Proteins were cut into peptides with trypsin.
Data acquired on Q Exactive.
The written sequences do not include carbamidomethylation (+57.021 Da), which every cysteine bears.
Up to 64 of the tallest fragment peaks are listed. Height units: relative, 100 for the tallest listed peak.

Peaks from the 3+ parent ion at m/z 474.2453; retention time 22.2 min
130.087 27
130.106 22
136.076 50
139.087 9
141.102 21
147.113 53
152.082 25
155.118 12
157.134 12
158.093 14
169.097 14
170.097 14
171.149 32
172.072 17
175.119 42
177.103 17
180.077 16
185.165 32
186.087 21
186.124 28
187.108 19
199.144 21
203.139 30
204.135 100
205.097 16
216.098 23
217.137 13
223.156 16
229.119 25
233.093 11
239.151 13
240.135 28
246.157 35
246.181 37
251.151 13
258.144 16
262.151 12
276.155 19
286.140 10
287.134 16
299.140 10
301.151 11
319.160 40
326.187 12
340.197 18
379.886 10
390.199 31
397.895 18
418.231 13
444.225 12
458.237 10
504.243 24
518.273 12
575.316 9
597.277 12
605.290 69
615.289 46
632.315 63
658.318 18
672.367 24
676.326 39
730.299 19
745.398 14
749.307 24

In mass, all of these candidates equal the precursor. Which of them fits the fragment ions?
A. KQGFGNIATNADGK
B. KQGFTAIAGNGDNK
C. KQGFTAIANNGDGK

Option A: KQGFGNIATNADGK.

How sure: very strong
Peak assignments: {"147.113": "y1", "204.135": "y2", "319.160": "y3", "390.199": "y4", "504.243": "y5", "605.290": "y6", "676.326": "y7", "518.273": "b5", "632.315": "b6", "745.398": "b7", "130.087": "y1-NH3", "186.124": "y2-H2O", "187.108": "y2-NH3", "301.151": "y3-H2O", "658.318": "y7-H2O", "239.151": "b2-H2O", "240.135": "b2-NH3", "444.225": "b4-NH3", "615.289": "b6-NH3", "158.093": "internal-QG-CO", "172.072": "internal-GN", "177.103": "internal-GF-CO", "186.087": "internal-QG", "205.097": "internal-GF", "216.098": "internal-TN", "287.134": "internal-ATN"}